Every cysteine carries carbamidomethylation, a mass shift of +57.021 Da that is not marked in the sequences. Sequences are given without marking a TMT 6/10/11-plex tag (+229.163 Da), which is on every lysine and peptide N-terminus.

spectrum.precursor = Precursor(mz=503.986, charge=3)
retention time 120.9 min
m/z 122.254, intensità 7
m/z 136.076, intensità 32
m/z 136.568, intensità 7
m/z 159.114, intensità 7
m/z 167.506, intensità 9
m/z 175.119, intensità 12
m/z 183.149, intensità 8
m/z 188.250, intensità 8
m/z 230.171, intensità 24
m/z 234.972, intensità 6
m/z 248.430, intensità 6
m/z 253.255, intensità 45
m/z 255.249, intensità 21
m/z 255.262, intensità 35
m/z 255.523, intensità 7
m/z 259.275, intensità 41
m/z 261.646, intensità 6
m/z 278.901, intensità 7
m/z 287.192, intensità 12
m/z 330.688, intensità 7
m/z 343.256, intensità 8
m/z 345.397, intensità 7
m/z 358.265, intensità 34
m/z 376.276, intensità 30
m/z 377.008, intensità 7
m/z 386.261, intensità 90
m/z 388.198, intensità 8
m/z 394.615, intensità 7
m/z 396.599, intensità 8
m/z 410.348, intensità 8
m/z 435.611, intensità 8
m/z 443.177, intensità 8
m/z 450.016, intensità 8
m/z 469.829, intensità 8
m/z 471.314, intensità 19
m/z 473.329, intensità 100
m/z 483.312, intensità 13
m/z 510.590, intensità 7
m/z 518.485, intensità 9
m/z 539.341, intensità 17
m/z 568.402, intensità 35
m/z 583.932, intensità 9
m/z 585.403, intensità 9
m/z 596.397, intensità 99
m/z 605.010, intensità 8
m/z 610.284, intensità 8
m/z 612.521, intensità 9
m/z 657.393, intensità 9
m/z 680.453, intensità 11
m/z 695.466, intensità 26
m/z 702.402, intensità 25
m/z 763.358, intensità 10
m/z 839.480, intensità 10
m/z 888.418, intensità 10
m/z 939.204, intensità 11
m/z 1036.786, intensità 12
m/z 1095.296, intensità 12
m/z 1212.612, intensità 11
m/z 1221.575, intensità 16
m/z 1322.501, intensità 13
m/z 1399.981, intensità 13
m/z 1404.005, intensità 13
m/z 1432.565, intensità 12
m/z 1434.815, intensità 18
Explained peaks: 376.28 y1 | 473.33 y2 | 702.40 y5 | 287.19 b1 | 386.26 b2 | 483.31 b3 | 596.40 b4 | 695.47 b5 | 358.27 a2 | 568.40 a4 | 230.17 whole tag
Candidates:
#1 GVPIVLGGDPK | 99%
Mods: only the fixed ones
Theoretical neutral mass: 1508.9332 Da
Intensity explained: 44%
Backbone bonds with an ion: 8 of 10
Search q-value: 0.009
Protein: Actin-interacting protein 1 (MGAL_10B076930, A0A8B6HDB4)
Protein positions: 19-29
Species: Mytilus galloprovincialis
Observed mass: 1508.936 Da

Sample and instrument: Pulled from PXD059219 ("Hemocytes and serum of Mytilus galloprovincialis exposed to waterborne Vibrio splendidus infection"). Sample: Mytilus galloprovincialis. Recorded for this sample: run type: fraction series; material: hemocytes; tmt mix: 5 control and 5 Vibrio splendidus infected pools; fraction: high pH fraction 6. Digestion enzyme: trypsin. Mass spectrometer used: LTQ Orbitrap Elite.